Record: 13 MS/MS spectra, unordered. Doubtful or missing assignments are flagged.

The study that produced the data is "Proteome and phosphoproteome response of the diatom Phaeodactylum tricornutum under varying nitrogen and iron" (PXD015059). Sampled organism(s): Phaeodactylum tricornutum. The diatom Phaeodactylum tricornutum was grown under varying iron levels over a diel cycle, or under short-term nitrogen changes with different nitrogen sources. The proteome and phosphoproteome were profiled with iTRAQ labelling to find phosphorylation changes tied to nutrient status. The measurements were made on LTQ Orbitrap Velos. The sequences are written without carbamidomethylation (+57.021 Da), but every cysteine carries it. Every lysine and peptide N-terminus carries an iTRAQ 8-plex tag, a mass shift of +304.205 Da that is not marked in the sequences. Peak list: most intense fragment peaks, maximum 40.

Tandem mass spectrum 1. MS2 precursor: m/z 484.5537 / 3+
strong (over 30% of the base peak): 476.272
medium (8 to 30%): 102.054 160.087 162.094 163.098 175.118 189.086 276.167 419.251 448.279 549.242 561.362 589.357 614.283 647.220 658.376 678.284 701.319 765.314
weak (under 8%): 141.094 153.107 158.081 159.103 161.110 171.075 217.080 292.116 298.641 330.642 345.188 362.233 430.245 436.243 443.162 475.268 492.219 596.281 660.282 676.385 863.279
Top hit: GGGLSEGM(+15.99)S(+79.97)TR (prob. 0.90) / GGGLSEGM(+15.99)ST(+79.97)R (prob. 0.10)
The doubt is over which residue is modified.
PTMs: oxidation on M8 and phosphorylation on S9
Elemental formula: C47[13C]7H95N17[15N]O24PS
Calculated monoisotopic mass: 1450.6430 Da
Assignments (top candidate):
102.054  imm E
175.118  y1
189.086  SE-CO internal
217.080  SE internal
276.167  y2
345.188  y3-H3PO4
362.233  b1
419.251  b2
443.162  y3
448.279  a3
476.272  b3
492.219  y4-H3PO4
549.242  y5-H3PO4
561.362  a4
589.357  b4
647.220  y5
658.376  b5-H2O
676.385  b5
678.284  y6-H3PO4
765.314  y7-H3PO4
863.279  y7

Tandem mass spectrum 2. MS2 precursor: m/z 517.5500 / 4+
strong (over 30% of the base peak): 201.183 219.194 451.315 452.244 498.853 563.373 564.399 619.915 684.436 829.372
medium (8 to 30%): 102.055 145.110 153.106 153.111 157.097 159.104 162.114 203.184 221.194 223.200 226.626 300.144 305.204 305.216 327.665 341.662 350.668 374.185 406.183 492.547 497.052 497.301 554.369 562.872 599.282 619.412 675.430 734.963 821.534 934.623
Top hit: M(+15.99)M(+15.99)TEIEKLK (prob. 0.99)
PTMs: oxidation on M1 and oxidation on M2
Elemental formula: C69[13C]21H159N20[15N]3O26S2
Calculated monoisotopic mass: 2066.1884 Da
Assignments:
102.055  imm E
305.216  intact tag
451.315  y1
452.244  b1
498.853  y3(2+)
554.369  y4-H2O(2+)
563.373  y4(2+)
564.399  y2
599.282  b2
619.915  y5(2+)
675.430  y6-H2O(2+)
684.436  y6(2+)
734.963  y7(2+)
829.372  b4

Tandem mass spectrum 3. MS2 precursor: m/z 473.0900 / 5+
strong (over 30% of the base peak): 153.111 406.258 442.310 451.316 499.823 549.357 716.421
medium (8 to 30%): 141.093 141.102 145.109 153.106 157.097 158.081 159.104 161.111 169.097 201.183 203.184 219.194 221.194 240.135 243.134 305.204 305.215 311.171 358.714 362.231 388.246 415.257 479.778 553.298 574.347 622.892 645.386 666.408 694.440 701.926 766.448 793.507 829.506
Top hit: TPAAAIEASFVDKK at M+1 (prob. 0.90)
PTMs: only the fixed ones
Elemental formula: C86[13C]21H178N25[15N]3O30
Calculated monoisotopic mass: 2359.3879 Da
Assignments:
141.102  PA-CO internal
169.097  PA internal
240.135  PAA internal
243.134  IE internal
305.215  intact tag
311.171  PAAA internal
406.258  b1
442.310  y2(2+)
451.316  y1
499.823  y3(2+)
549.357  y4(2+)
553.298  PAAAIE internal
574.347  b3
622.892  y5(2+)
645.386  b4
666.408  y6(2+)
701.926  y7(2+)
716.421  b5
766.448  y8(2+)
829.506  b6

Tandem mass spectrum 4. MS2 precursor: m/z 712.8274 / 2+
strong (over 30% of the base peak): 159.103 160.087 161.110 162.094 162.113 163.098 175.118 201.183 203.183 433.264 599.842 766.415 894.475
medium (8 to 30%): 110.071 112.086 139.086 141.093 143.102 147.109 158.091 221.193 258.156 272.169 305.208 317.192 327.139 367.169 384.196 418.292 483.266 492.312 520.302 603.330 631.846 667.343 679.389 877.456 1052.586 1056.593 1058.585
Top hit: no reliable match

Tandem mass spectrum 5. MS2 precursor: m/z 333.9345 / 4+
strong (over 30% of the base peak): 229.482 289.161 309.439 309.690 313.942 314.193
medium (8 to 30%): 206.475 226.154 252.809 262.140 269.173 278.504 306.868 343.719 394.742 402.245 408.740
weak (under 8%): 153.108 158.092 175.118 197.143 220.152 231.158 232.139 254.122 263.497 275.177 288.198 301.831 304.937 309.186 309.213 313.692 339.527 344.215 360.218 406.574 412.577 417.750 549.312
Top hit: RRS(+79.97)FLGGR (prob. 0.99)
PTMs: phosphorylation on S3
Elemental formula: C47[13C]7H94N20[15N]O16P
Calculated monoisotopic mass: 1331.7130 Da
Assignments:
158.092  y1-NH3
175.118  y1
206.475  b2(3+)
231.158  b1(2+)
232.139  y2
262.140  b3(3+)
289.161  y3
309.213  b2(2+)
309.439  precursor-H3PO4(4+)
309.690  precursor-H3PO4(4+)+i
343.719  b3-H3PO4(2+)
344.215  b3-H3PO4(2+)+i
402.245  y4
549.312  y5

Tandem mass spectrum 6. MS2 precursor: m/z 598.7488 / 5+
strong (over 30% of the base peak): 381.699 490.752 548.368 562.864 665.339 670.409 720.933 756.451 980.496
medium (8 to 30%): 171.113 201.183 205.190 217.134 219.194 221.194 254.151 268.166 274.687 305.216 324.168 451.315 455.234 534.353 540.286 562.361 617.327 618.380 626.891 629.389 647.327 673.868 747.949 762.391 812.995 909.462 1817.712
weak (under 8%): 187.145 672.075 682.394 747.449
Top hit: GTSDPFAVATLIATSQGSKPK at M+1 (prob. 0.99)
PTMs: only the fixed ones
Elemental formula: C112[13C]21H222N33[15N]3O40
Calculated monoisotopic mass: 2987.7060 Da
Assignments:
171.113  AV internal
274.687  y2(2+)
305.216  intact tag
451.315  y1
534.353  y4(2+)
548.368  y2
562.864  y5(2+)
618.380  y6-NH3(2+)
626.891  y6(2+)
647.327  b4-H2O
665.339  b4
670.409  y7(2+)
720.933  y8(2+)
747.449  y9-H2O(2+)
747.949  y9-H2O(2+)+i
756.451  y9(2+)
762.391  b5
812.995  y10(2+)
909.462  b6
980.496  b7

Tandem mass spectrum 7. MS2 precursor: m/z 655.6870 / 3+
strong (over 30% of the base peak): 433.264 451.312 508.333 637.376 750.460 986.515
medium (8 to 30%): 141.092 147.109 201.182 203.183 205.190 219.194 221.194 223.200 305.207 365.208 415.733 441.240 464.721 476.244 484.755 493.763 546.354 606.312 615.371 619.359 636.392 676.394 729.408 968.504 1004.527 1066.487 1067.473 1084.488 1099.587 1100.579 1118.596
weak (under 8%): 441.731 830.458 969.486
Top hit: unassigned

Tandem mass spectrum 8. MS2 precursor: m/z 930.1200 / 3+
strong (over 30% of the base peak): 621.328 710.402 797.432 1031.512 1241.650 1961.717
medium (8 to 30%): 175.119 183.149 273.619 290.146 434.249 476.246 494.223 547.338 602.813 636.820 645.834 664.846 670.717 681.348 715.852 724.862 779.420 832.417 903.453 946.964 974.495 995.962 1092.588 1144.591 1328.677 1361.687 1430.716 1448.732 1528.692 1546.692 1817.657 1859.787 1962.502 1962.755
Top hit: none found

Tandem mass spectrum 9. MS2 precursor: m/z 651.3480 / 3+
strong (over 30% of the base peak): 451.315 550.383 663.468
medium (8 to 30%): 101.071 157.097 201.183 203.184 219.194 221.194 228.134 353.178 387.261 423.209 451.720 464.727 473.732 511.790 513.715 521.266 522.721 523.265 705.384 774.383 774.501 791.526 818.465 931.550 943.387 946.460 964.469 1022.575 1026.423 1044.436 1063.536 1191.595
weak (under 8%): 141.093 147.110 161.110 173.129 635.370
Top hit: S(+79.97)M(+15.99)PSGTTVQIVK (prob. 0.70) / SM(+15.99)PS(+79.97)GTTVQIVK (prob. 0.30)
The doubt is over which residue is modified.
Assignments (top candidate):
101.071  imm Q
228.134  VQ internal
451.315  y1
521.266  b2-H3PO4
550.383  y2
663.468  y3
774.501  y4-NH3
791.526  y4
943.387  b6-H2O
964.469  b7-H3PO4
1044.436  b7-H2O
1063.536  b8-H3PO4
1191.595  b9-H3PO4

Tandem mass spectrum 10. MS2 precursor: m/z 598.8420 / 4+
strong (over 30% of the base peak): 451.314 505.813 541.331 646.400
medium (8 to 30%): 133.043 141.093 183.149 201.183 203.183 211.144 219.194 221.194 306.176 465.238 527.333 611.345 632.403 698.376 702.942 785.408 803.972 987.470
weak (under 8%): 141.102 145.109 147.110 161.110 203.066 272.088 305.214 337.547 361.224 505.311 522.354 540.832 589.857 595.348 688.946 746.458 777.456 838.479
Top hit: CLKAPILSDSSCK at M+1 (prob. 0.99)
PTMs: only the fixed ones
Elemental formula: C82[13C]21H179N26[15N]3O30S2
Calculated monoisotopic mass: 2390.3430 Da
Assignments:
133.043  imm C(cam)
183.149  PI-CO internal
203.066  SD internal
211.144  PI internal
305.214  intact tag
306.176  y2(2+)
451.314  y1
465.238  b1
505.813  b3(2+)
541.331  b4(2+)
589.857  b5(2+)
611.345  y2
646.400  b6(2+)
698.376  y3
702.942  b7(2+)
746.458  b8(2+)
785.408  y4
803.972  b9(2+)
838.479  b10-H2O(2+)
987.470  y6

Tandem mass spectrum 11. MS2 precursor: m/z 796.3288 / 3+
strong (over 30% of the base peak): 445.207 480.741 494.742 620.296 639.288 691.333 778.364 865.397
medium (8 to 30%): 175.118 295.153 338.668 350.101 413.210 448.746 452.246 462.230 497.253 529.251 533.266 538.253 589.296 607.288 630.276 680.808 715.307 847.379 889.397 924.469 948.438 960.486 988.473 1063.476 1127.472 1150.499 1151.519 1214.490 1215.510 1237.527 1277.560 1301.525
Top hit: M(+15.99)HSSGS(+79.97)VSSDM(+15.99)SSASAGTER (prob. 0.75) / M(+15.99)HSS(+79.97)GSVSSDM(+15.99)SSASAGTER (prob. 0.20)
The doubt is over which residue is modified.
Assignments (top candidate):
175.118  y1
295.153  b2(2+)
338.668  b3(2+)
350.101  SDM(+15.99) internal
445.207  y4-NH3
452.246  b1
462.230  y4
494.742  b7-H3PO4(2+)
533.266  y5
538.253  b8-H3PO4(2+)
589.296  b2
620.296  y6
639.288  b10-H3PO4(2+)
691.333  y7
778.364  y8
847.379  y9-H2O
865.397  y9
948.438  y10-CH4SO
988.473  b7-H3PO4
1127.472  y11
1150.499  y12-CH4SO
1151.519  y12-CH4SO+i
1214.490  y12
1215.510  y12+i
1237.527  y13-CH4SO
1277.560  b10-H3PO4
1301.525  y13

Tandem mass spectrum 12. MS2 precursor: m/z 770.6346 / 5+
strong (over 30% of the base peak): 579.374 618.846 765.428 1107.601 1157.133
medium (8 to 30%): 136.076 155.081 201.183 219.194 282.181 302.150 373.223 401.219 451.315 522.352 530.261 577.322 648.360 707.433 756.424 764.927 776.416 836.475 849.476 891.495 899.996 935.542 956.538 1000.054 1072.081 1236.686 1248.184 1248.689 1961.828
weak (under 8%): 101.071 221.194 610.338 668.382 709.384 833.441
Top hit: GNTAQGYTKPATLSSGAVISVPGFVEQGAK at M+1 (prob. 0.99)
PTMs: only the fixed ones
Elemental formula: C150[13C]21H279N44[15N]3O52
Calculated monoisotopic mass: 3847.1248 Da
Assignments:
101.071  imm Q
136.076  imm Y
155.081  PG internal
302.150  PGF internal
401.219  VPGF internal
451.315  y1
522.352  y2
530.261  PGFVE internal
577.322  b3
579.374  y3
610.338  y9-NH3(2+)
618.846  y9(2+)
648.360  b4
668.382  y10(2+)
707.433  y4
756.424  b9-H2O(2+)
765.428  b9(2+)
776.416  b5
833.441  b6
836.475  y5
849.476  b11(2+)
899.996  b12(2+)
935.542  y6
956.538  b13(2+)
1000.054  b14(2+)
1072.081  b16(2+)
1107.601  b17(2+)
1157.133  b18(2+)
1236.686  y9
1248.184  b20-H2O(2+)
1248.689  b20-NH3(2+)

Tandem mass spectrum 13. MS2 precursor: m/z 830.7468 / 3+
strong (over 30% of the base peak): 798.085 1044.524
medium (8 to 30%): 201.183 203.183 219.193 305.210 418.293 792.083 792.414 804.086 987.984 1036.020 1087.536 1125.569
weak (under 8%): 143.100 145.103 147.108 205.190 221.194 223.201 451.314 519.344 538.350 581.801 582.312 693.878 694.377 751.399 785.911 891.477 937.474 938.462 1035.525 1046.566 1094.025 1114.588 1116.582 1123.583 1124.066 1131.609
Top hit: LTSTDS(+79.97)DRVSGNSTFSK (prob. 0.65) / LTS(+79.97)TDSDRVSGNSTFSK (prob. 0.20) / LTST(+79.97)DSDRVSGNSTFSK (prob. 0.10)
The doubt is over which residue is modified.
Assignments (top candidate):
305.210  intact tag
418.293  b1
451.314  y1
519.344  b2
538.350  y2
581.801  b8-H3PO4(2+)
582.312  b8-H3PO4(2+)+i
693.878  y10(2+)
694.377  y10(2+)+i
751.399  y11(2+)
785.911  y12-H3PO4(2+)
798.085  precursor-H3PO4(3+)
891.477  b6-H3PO4
937.474  y15-H3PO4(2+)
987.984  y16-H3PO4(2+)
1114.588  y8-NH3
1131.609  y8